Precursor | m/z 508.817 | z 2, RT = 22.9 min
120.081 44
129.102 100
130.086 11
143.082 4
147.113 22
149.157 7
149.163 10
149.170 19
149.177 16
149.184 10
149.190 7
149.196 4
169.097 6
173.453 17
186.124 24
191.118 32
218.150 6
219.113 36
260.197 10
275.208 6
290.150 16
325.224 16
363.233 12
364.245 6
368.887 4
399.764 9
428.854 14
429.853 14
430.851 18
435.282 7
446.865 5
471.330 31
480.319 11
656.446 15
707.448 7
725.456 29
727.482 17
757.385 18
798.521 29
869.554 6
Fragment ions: y1 at 147.113, y2 at 275.208, y4 at 471.330, y6 at 656.446, y7 at 727.482, y7++ at 364.245, y8 at 798.521, y8++ at 399.764, y9 at 869.554, y9++ at 435.282, b2 at 219.113, b3 at 290.150, y1-H2O at 129.102, y1-NH3 at 130.086, a2 at 191.118, AA internal at 143.082, GK internal at 186.124, KPV internal at 325.224, F immonium at 120.081
Likeliest peptide: FAAAGKPVKK
Confidence: high, 99%
Chemical formula: C48H81N13O11 | Stretches of unproven order: G5-K6, P7-V8

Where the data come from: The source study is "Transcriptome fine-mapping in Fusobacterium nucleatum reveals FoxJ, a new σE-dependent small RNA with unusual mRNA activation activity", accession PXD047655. Organism of origin: Fusobacterium nucleatum subsp. nucleatum ATCC 23726. The study maps transcript 5' and 3' ends in Fusobacterium nucleatum and characterises FoxJ, a sigma E-dependent small RNA. Proteomics compared cells overexpressing FoxJ from a plasmid with empty-plasmid controls, by analysis of an excised SDS gel band and by label-free total proteome analysis. Recorded for this sample: strain: ATCC 23726; material: cells; genome: NZ_CP028109.1. The protease used was trypsin. Setup: Orbitrap Fusion, HCD.